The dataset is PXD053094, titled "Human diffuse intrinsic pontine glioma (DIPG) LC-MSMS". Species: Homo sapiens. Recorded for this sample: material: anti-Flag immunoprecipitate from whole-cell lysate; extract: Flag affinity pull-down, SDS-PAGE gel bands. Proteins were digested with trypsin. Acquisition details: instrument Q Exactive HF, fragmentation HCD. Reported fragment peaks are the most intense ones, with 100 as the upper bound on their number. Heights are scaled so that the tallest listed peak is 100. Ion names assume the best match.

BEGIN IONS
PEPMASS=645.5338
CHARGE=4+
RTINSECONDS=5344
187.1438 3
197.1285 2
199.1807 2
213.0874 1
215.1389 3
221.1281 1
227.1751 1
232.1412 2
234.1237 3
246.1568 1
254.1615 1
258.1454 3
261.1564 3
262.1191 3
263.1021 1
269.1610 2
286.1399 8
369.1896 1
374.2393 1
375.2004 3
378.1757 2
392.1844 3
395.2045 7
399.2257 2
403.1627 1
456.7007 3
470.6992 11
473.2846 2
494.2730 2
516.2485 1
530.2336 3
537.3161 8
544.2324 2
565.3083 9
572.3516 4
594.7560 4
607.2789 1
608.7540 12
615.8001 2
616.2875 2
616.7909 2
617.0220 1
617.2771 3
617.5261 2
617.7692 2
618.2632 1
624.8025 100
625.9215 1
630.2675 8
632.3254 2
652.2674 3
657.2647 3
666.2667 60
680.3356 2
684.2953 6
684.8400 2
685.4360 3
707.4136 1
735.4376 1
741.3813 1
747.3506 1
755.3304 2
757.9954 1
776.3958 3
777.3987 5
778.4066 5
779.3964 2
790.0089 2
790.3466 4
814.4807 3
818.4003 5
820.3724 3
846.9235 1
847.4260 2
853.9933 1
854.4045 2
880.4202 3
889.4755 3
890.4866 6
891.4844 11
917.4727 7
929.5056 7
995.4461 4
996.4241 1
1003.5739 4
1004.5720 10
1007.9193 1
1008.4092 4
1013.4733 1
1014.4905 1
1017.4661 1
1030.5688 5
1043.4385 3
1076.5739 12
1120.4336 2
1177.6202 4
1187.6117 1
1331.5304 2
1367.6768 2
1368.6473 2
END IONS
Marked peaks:
y11^2	624.8025
y5	565.3083
int. DAV	286.1399
y3	395.2045
int. PRDAED	684.2953
y9	995.4461
y20^3 isotope	790.3466
y14^2	820.3724
b19^2	1043.4385
y21^4 isotope	617.2771
y8	880.4202
y21^4 2nd isotope	617.5261
y4	494.2730
y11-17^2 isotope	616.7909
y6	680.3356
b12	1331.5304
y3-17	378.1757
y11-18^2	615.8001
y2	232.1412
y11-17^2	616.2875
y20^3	790.0089
b18^2	1007.9193
y21^4	617.0220
int. DPR	369.1896
ID: GGPPFAFVEFEDPRDAEDAVYGR with a calcium ion in place of two protons (+37.947 Da) (unlocalised) - 40%